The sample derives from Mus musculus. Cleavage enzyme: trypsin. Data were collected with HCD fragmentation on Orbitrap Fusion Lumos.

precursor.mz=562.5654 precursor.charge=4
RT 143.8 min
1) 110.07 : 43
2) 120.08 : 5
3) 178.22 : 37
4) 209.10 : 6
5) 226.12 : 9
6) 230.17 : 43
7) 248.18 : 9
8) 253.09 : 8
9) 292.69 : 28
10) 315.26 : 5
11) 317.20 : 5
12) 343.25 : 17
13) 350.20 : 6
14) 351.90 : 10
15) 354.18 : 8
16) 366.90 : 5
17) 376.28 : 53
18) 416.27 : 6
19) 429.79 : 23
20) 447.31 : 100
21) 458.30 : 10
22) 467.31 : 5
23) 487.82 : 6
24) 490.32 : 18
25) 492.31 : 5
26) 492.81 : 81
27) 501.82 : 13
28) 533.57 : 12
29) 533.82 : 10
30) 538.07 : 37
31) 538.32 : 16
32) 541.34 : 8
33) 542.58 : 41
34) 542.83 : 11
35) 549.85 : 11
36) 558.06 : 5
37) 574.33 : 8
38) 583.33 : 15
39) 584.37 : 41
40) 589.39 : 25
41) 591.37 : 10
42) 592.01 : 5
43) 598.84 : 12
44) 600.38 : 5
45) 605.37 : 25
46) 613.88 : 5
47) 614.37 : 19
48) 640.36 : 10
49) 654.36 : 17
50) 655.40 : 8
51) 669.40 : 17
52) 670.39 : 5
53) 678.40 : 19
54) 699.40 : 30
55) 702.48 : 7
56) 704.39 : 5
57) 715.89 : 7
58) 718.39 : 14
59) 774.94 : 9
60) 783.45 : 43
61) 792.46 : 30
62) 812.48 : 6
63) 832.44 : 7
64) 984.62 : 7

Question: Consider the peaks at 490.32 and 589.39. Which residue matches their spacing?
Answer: They sit 99.07 apart, and that matches valine (V) (residue mass 99.07).

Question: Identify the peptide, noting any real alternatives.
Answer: (+229.16)-LFVIRGS(+79.97)PQQIDHAK(+229.16) - 0.99

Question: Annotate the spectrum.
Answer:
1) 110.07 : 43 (immonium H)
2) 120.08 : 5 (immonium F)
3) 178.22 : 37 (?)
4) 209.10 : 6 (int(HA))
5) 226.12 : 9 (int(PQ))
6) 230.17 : 43 (intact tag)
7) 248.18 : 9 (?)
8) 253.09 : 8 (int(DH))
9) 292.69 : 28 (y3^2)
10) 315.26 : 5 (a1)
11) 317.20 : 5 (?)
12) 343.25 : 17 (b1)
13) 350.20 : 6 (y4^2)
14) 351.90 : 10 (?)
15) 354.18 : 8 (int(PQQ))
16) 366.90 : 5 (?)
17) 376.28 : 53 (y1)
18) 416.27 : 6 (?)
19) 429.79 : 23 (b5^2)
20) 447.31 : 100 (y2)
21) 458.30 : 10 (b6^2)
22) 467.31 : 5 (?)
23) 487.82 : 6 (?)
24) 490.32 : 18 (b2)
25) 492.31 : 5 (?)
26) 492.81 : 81 (b7-H3PO4^2)
27) 501.82 : 13 (?)
28) 533.57 : 12 (?)
29) 533.82 : 10 (?)
30) 538.07 : 37 (parent-H3PO4^4)
31) 538.32 : 16 (parent-H3PO4^4 M+1)
32) 541.34 : 8 (b8-H3PO4^2)
33) 542.58 : 41 (?)
34) 542.83 : 11 (?)
35) 549.85 : 11 (?)
36) 558.06 : 5 (parent-H2O^4)
37) 574.33 : 8 (y8-H2O^2)
38) 583.33 : 15 (y8^2)
39) 584.37 : 41 (y3)
40) 589.39 : 25 (b3)
41) 591.37 : 10 (?)
42) 592.01 : 5 (?)
43) 598.84 : 12 (?)
44) 600.38 : 5 (?)
45) 605.37 : 25 (b9-H3PO4^2)
46) 613.88 : 5 (?)
47) 614.37 : 19 (?)
48) 640.36 : 10 (?)
49) 654.36 : 17 (b9^2)
50) 655.40 : 8 (?)
51) 669.40 : 17 (b10-H3PO4^2)
52) 670.39 : 5 (?)
53) 678.40 : 19 (?)
54) 699.40 : 30 (y4)
55) 702.48 : 7 (b4)
56) 704.39 : 5 (?)
57) 715.89 : 7 (?)
58) 718.39 : 14 (b10^2)
59) 774.94 : 9 (?)
60) 783.45 : 43 (b12-H3PO4^2)
61) 792.46 : 30 (?)
62) 812.48 : 6 (y5)
63) 832.44 : 7 (b12^2)
64) 984.62 : 7 (b7-H3PO4)